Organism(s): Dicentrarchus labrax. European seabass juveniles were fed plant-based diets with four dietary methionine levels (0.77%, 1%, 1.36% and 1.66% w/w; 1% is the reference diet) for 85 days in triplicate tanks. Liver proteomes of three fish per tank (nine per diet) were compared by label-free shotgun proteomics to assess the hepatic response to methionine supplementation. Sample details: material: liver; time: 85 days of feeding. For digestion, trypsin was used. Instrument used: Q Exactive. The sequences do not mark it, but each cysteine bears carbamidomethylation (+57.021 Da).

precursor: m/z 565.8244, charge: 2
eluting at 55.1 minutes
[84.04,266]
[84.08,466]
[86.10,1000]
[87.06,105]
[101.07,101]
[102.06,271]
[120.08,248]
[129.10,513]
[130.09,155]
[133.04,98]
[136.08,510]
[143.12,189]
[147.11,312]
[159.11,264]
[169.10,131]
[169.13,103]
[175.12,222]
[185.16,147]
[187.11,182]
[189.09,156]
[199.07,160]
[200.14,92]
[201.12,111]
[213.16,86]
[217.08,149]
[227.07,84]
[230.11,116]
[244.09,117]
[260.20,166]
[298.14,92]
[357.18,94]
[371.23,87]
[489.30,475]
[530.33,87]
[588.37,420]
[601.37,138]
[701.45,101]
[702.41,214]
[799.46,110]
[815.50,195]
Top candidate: VSENLVTQLK
Confidence: firm
Molecular formula: C49H87N13O17
Monoisotopic mass: 1129.6343 Da
Matched intensity: 75%
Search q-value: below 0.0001
Protein: Interleukin enhancer binding factor 3b (ilf3b, A0A8C4HCG3)
Stretches of unproven order: V1-S2, T7-Q8
Peak labels: y_1 (147.11), y_2 (260.20), y_4 (489.30), y_5 (588.37), y_6 (701.45), y_7 (815.50), b_2 (187.11), y_1-H2O (129.10), y_1-NH3 (130.09), y_3-NH3 (371.23), b_2-H2O (169.10), b_3-H2O (298.14), a_2 (159.11), LV-CO internal (185.16), SE-CO internal (189.09), SE-H2O internal (199.07), VT internal (201.12), LV internal (213.16), SE internal (217.08), TQ internal (230.11), EN internal (244.09), ENL internal (357.18), Imm-E-H2O (84.04), Imm-K-NH3 (84.08), Imm-L/I (86.10), Imm-N (87.06), Imm-Q (101.07), Imm-E (102.06)